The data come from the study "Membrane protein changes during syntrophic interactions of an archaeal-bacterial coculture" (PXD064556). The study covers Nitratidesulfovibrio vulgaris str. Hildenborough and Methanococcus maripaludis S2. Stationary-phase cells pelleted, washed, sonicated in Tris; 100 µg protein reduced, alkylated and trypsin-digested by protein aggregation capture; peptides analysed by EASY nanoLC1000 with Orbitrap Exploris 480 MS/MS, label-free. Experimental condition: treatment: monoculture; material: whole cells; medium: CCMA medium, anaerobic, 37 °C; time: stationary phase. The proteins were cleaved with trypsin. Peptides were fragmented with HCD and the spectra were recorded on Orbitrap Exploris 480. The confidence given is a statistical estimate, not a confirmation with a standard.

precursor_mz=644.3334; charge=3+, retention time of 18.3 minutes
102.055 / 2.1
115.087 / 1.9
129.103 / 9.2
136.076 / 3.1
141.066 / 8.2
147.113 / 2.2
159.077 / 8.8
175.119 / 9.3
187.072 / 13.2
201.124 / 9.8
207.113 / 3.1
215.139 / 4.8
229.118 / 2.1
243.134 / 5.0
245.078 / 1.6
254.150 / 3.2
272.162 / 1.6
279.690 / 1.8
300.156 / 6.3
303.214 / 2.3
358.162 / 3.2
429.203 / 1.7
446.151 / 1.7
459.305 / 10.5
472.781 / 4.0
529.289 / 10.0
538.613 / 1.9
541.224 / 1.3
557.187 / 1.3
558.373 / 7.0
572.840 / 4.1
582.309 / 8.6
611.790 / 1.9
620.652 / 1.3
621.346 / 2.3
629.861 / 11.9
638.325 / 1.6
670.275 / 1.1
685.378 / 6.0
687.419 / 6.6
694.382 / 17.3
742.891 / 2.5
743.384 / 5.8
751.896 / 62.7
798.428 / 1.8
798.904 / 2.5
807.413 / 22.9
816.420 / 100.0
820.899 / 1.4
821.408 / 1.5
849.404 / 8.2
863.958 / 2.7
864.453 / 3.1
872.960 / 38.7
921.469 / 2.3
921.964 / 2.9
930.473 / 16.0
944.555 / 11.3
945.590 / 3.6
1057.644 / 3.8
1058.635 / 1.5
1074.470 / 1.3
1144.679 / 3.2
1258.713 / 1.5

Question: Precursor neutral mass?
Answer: From (m/z − 1.00728) × 3 we get 1929.978 Da.

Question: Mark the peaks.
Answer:
175.119 → y(1)
303.214 → y(2)
459.305 → y(4)
558.373 → y(5)
279.690 → y(5)^2
687.419 → y(6)
944.555 → y(8)
472.781 → y(8)^2
1057.644 → y(9)
1144.679 → y(10)
572.840 → y(10)^2
1258.713 → y(11)
629.861 → y(11)^2
694.382 → y(12)^2
751.896 → y(13)^2
816.420 → y(14)^2
872.960 → y(15)^2
582.309 → y(15)^3
930.473 → y(16)^2
620.652 → y(16)^3
187.072 → b(2)
300.156 → b(3)
429.203 → b(4)
621.346 → y(11)-17^2
685.378 → y(12)-18^2
742.891 → y(13)-18^2
743.384 → y(13)-17^2
807.413 → y(14)-18^2
863.958 → y(15)-18^2
864.453 → y(15)-17^2
921.469 → y(16)-18^2
921.964 → y(16)-17^2
159.077 → a(2)
272.162 → a(3)
638.325 → precursor-18^3
201.124 → int(SL)
215.139 → int(IE-28)
229.118 → int(DI)
243.134 → int(IE)
245.078 → int(ED)
358.162 → int(DIE)
446.151 → int(DENS)
102.055 → imm(E)

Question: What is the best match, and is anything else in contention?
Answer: ADIEDENSLKEEVGVKR
Reliability: 99%